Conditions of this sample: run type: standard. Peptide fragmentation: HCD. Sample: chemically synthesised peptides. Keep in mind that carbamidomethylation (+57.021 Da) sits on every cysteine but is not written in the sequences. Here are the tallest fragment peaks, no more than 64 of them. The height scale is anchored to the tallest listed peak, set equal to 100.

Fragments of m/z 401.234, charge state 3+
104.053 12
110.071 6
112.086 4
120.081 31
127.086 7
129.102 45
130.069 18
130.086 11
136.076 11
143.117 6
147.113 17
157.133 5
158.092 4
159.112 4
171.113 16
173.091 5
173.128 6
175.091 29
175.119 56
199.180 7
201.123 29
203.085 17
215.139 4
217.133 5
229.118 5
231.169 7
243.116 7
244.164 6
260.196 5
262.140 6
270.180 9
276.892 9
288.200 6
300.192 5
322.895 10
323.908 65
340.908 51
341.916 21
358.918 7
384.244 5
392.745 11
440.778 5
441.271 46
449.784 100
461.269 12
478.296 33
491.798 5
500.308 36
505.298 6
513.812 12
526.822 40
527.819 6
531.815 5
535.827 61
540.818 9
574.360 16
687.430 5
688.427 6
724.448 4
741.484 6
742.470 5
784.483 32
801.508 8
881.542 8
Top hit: MATPPFRLIR, probability 0.99
Formula: C55H92N16O12S
Calculated monoisotopic mass: 1200.6801 Da
Ions assigned:
104.053	Imm-M
112.086	Imm-R-NH3
120.081	Imm-F
158.092	y1-NH3
173.091	internal-AT
175.091	a2
175.119	y1
203.085	b2
288.200	y2
300.192	y7^3+
392.745	y6-NH3^2+
441.271	y7-NH3^2+
449.784	y7^2+
491.798	y8-NH3^2+
500.308	y8^2+
526.822	y9-H2O^2+
535.827	y9^2+
687.430	y5-NH3
724.448	internal-PPFRLI
784.483	y6-NH3
801.508	y6
881.542	y7-NH3